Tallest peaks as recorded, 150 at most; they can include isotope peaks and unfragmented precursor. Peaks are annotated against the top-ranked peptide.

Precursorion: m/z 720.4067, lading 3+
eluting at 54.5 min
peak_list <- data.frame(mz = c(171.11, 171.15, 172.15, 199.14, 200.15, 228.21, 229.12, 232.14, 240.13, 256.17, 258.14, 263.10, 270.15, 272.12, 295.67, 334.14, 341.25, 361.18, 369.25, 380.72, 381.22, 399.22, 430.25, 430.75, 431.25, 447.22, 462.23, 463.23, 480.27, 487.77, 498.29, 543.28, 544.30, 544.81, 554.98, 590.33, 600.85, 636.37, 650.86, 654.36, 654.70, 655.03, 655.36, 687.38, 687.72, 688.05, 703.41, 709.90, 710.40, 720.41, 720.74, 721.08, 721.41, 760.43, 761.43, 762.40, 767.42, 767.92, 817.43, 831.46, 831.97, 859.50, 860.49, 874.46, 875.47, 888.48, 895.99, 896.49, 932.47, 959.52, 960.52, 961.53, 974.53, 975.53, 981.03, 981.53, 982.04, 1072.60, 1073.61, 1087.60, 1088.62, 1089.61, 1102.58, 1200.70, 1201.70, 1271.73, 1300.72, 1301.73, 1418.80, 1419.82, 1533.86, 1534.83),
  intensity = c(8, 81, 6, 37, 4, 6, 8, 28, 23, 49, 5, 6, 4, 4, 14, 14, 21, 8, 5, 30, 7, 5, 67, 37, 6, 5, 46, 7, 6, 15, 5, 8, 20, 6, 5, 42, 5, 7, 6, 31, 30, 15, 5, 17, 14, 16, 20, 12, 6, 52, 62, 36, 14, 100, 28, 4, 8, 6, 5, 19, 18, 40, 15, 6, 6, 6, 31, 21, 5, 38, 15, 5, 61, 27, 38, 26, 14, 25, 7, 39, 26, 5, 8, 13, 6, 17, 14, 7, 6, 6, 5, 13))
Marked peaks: 232.14 [y_2 +GR], 361.18 [y_3 +E], 462.23 [y_4 +T], 590.33 [y_5 +K], 295.67 [y_5 2+], 703.41 [y_6 +L], 760.43 [y_7 +G], 380.72 [y_7 2+], 859.50 [y_8 +V], 430.25 [y_8 2+], 974.53 [y_9 +D], 487.77 [y_9 2+], 1087.60 [y_10 +I], 544.30 [y_10 2+], 1200.70 [y_11 +I], 600.85 [y_11 2+], 1271.73 [y_12 +A], 636.37 [y_12 2+], 1418.80 [y_13 +F], 709.90 [y_13 2+], 767.42 [y_14 2+ +D], 831.46 [y_15 2+ +K], 895.99 [y_16 2+ +E], 981.03 [y_18 2+ +GI], 687.38 [y_19 3+ +V], 199.14 [b_2 +VV], 256.17 [b_3 +G], 369.25 [b_4 +I], 498.29 [b_5 +E], 888.48 [b_8 +KDF], 959.52 [b_9 +A], 480.27 [b_9 2+], 1072.60 [b_10 +I], 1300.72 [b_12 +ID], 650.86 [b_12 2+], 171.15 [a_2], 341.25 [a_4], 860.49 [a_8], 720.41 [precursor 3+], 171.11 [int(GI)], 229.12 [int(ID)], 240.13 [int(EK-H2O)], 258.14 [int(EK)], 263.10 [int(DF)], 272.12 [int(DVG)], 334.14 [int(DFA)], 399.22 [int(VGIE)], 447.22 [int(DFAI)], 172.15 [a_2 M+1], 200.15 [b_2 M+1], 430.75 [y_8 2+ M+1], 463.23 [y_4 M+1], 544.81 [y_10 2+ M+1], 687.72 [y_19 3+ M+1], 688.05 [y_19 3+ M+2], 710.40 [y_13 2+ M+1], 720.74 [precursor 3+ M+1], 721.08 [precursor 3+ M+2], 721.41 [precursor 3+ M+3], 761.43 [y_7 M+1], 767.92 [y_14 2+ M+1], 831.97 [y_15 2+ M+1], 896.49 [y_16 2+ M+1], 960.52 [b_9 M+1], 961.53 [b_9 M+2], 975.53 [y_9 M+1], 981.53 [y_18 2+ M+1], 982.04 [y_18 2+ M+2], 1073.61 [b_10 M+1], 1088.62 [y_10 M+1], 1089.61 [y_10 M+2], 1201.70 [y_11 M+1], 1301.73 [b_12 M+1], 1419.82 [y_13 M+1]
First choice: VVGIEKDFAIIDVGLKTEGR
Confidence in the match: near certain
Monoisotopic mass: 2158.1998 Da
Precursor error: -0.7 ppm
Intensity explained: 90%
Backbone bonds with an ion: 18 of 19
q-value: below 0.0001
Protein: 30S ribosomal protein S1 (CCNA_03702, A0A0H3CCW5)
Location: 37-56
Species: Caulobacter vibrioides
Precursor neutral mass: 2158.198 Da
Order taken from the database: G19-R20

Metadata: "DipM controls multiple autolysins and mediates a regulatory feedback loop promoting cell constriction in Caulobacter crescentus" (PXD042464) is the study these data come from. The sample derives from Caulobacter vibrioides. The enzyme used for digestion was trypsin. Instrument used: Q Exactive Plus. Fragmentation used: HCD.